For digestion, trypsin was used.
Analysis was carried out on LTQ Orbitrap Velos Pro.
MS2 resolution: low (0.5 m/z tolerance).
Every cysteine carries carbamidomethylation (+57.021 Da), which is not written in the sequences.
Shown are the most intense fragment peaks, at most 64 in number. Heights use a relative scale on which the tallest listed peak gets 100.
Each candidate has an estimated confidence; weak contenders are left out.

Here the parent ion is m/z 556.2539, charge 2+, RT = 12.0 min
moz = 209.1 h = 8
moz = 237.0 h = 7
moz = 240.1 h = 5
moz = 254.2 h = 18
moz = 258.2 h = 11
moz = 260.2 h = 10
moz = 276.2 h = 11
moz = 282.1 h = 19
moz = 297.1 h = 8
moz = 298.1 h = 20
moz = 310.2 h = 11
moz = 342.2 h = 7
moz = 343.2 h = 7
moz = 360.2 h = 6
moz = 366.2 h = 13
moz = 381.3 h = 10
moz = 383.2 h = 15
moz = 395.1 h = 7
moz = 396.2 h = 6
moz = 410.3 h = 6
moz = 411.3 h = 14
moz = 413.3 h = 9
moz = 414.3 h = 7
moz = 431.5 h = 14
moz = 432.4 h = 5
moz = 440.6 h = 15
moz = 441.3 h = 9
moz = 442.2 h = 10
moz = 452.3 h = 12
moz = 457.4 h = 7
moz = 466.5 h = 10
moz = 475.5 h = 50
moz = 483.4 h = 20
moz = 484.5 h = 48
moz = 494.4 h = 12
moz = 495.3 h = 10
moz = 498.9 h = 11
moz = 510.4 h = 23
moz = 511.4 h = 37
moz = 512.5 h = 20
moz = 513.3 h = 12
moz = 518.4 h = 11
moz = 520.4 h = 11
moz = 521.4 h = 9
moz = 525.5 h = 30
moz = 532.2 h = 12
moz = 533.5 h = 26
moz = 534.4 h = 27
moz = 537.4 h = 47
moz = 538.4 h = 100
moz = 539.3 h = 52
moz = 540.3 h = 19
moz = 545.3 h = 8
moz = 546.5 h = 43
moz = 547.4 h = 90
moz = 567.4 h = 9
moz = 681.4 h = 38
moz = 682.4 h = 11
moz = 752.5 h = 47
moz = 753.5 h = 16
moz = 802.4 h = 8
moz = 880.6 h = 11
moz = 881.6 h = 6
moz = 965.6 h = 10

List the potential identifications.
SGSQANDAAYK
Reliability: very strong, 99%

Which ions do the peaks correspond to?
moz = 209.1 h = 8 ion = n/a
moz = 237.0 h = 7 ion = n/a
moz = 240.1 h = 5 ion = n/a
moz = 254.2 h = 18 ion = n/a
moz = 258.2 h = 11 ion = n/a
moz = 260.2 h = 10 ion = n/a
moz = 276.2 h = 11 ion = n/a
moz = 282.1 h = 19 ion = n/a
moz = 297.1 h = 8 ion = n/a
moz = 298.1 h = 20 ion = n/a
moz = 310.2 h = 11 ion = y2
moz = 342.2 h = 7 ion = b4-H2O
moz = 343.2 h = 7 ion = b4-NH3
moz = 360.2 h = 6 ion = b4
moz = 366.2 h = 13 ion = n/a
moz = 381.3 h = 10 ion = y3
moz = 383.2 h = 15 ion = n/a
moz = 395.1 h = 7 ion = n/a
moz = 396.2 h = 6 ion = n/a
moz = 410.3 h = 6 ion = n/a
moz = 411.3 h = 14 ion = n/a
moz = 413.3 h = 9 ion = b5-H2O
moz = 414.3 h = 7 ion = n/a
moz = 431.5 h = 14 ion = b5
moz = 432.4 h = 5 ion = b5 isotope
moz = 440.6 h = 15 ion = n/a
moz = 441.3 h = 9 ion = n/a
moz = 442.2 h = 10 ion = n/a
moz = 452.3 h = 12 ion = y4
moz = 457.4 h = 7 ion = n/a
moz = 466.5 h = 10 ion = n/a
moz = 475.5 h = 50 ion = n/a
moz = 483.4 h = 20 ion = n/a
moz = 484.5 h = 48 ion = y9 2+
moz = 494.4 h = 12 ion = n/a
moz = 495.3 h = 10 ion = n/a
moz = 498.9 h = 11 ion = n/a
moz = 510.4 h = 23 ion = n/a
moz = 511.4 h = 37 ion = n/a
moz = 512.5 h = 20 ion = n/a
moz = 513.3 h = 12 ion = n/a
moz = 518.4 h = 11 ion = n/a
moz = 520.4 h = 11 ion = n/a
moz = 521.4 h = 9 ion = n/a
moz = 525.5 h = 30 ion = n/a
moz = 532.2 h = 12 ion = n/a
moz = 533.5 h = 26 ion = n/a
moz = 534.4 h = 27 ion = n/a
moz = 537.4 h = 47 ion = n/a
moz = 538.4 h = 100 ion = n/a
moz = 539.3 h = 52 ion = n/a
moz = 540.3 h = 19 ion = n/a
moz = 545.3 h = 8 ion = b6
moz = 546.5 h = 43 ion = n/a
moz = 547.4 h = 90 ion = parent-H2O 2+
moz = 567.4 h = 9 ion = y5
moz = 681.4 h = 38 ion = y6
moz = 682.4 h = 11 ion = y6 isotope
moz = 752.5 h = 47 ion = y7
moz = 753.5 h = 16 ion = y7 isotope
moz = 802.4 h = 8 ion = b9
moz = 880.6 h = 11 ion = y8
moz = 881.6 h = 6 ion = y8 isotope
moz = 965.6 h = 10 ion = b10